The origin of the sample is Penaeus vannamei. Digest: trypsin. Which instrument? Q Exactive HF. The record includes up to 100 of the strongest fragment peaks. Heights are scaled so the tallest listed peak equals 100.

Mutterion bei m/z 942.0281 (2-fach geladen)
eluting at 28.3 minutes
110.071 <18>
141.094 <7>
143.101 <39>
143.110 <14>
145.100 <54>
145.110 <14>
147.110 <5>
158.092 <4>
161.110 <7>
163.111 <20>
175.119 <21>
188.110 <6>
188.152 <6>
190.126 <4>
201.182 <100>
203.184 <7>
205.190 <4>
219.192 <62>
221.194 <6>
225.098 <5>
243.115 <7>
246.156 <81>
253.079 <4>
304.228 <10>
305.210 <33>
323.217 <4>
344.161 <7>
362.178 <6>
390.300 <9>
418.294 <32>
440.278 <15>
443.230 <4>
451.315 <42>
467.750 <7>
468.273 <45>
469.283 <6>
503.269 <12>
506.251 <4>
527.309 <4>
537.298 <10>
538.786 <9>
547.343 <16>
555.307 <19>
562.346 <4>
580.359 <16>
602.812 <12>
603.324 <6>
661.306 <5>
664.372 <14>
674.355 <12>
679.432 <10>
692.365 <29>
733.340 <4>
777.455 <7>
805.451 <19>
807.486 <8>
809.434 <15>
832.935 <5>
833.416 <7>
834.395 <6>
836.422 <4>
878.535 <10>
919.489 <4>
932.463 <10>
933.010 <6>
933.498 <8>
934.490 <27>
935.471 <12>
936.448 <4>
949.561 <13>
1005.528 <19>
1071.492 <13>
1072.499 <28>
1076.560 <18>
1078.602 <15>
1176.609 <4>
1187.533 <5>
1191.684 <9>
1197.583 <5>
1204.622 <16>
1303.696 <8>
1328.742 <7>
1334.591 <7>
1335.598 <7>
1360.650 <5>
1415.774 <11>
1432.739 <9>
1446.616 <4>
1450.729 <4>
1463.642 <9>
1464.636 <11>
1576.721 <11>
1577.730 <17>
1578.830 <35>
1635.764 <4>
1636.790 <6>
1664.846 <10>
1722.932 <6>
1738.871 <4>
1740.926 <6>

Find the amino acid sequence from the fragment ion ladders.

The precursor, m/z 942.0281 with charge state 2+, has neutral mass 1882.042 Da.

y series, read from the C-terminus, starting from water plus a proton (19.018):
y1 451.315: +432.297 = K(+304.21)
y2 580.359: +129.044 = E
y3 679.432: +99.073 = V
y4 807.486: +128.054 = Q
y6 949.561: +142.075 = tentatively A + A
y7 1078.602: +129.041 = E
y8 1191.684: +113.082 = L/I
y9 1328.742: +137.058 = H
y10 1415.774: +87.032 = S
MH+ exceeds the last y ion by 467.27, corresponding to Y with the terminal +304.21

With a proton (1.007) as the starting point, the b ladder from the N-terminus reads:
b1 468.273: +467.266 = Y with the terminal +304.21
b2 555.307: +87.034 = S
b3 692.365: +137.058 = H
b4 805.451: +113.086 = L/I
b5 934.490: +129.039 = E
b6 1005.528: +71.038 = A
b7 1076.560: +71.032 = A
b8 1204.622: +128.062 = Q
b9 1303.696: +99.074 = V
b10 1432.739: +129.043 = E
From the final b ion to the full peptide (MH+, water subtracted): 432.30 = K(+304.21)

The matched peptide is [iTRAQ8plex]-YSHLEAAQVEK[iTRAQ8plex], calculated mass 1882.041 Da. Telling L from I takes more than these masses.

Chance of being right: 0.99
Fragment annotation:
imm H 110.071
tag ion 305.210
a1 440.278
y1 451.315
b5²⁺ 467.750
b1 468.273
b6²⁺ 503.269
a2 527.309
b2-H2O 537.298
b7²⁺ 538.786
b2 555.307
y2-H2O 562.346
y2 580.359
b8²⁺ 602.812
a3 664.372
b3-H2O 674.355
y3 679.432
b3 692.365
a4 777.455
b4 805.451
y4 807.486
b5 934.490
y6 949.561
b6 1005.528
b7 1076.560
y7 1078.602
y8 1191.684
b8 1204.622
b9 1303.696
y9 1328.742
y10 1415.774
b10 1432.739